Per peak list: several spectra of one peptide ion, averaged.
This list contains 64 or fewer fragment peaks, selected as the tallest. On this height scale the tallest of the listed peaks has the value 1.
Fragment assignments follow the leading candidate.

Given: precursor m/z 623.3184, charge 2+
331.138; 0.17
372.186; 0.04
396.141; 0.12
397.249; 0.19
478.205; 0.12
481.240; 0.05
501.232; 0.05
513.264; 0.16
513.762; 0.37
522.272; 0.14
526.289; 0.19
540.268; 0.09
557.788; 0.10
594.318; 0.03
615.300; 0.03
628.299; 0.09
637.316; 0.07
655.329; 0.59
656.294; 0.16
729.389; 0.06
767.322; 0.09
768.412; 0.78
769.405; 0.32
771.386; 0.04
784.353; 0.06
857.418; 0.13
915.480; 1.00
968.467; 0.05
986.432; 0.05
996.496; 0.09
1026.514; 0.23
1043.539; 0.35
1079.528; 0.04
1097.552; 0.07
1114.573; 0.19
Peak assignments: y7 = 915.480 | y6 = 768.412 | y5 = 655.329 | y8-17^2 = 513.762 | y8 = 1043.539 | y6 13C = 769.405 | y8-17 = 1026.514 | y3 = 397.249 | y9 = 1114.573 | y4 = 526.289 | b3 = 331.138 | y8-18^2 = 513.264 | y8^2 = 522.272 | internal EEH = 396.141 | b4 = 478.205 | y9^2 = 557.788 | y5-18 = 637.316 | y9-17 = 1097.552 | b8 = 986.432
First choice: MAQFLEEHLK (confidence 0.99)
Modifications: none
Cleavages seen: 8 of 9
Order taken from the database: L9-K10

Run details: The sample is from Zea mays. Fragmentation type: CID.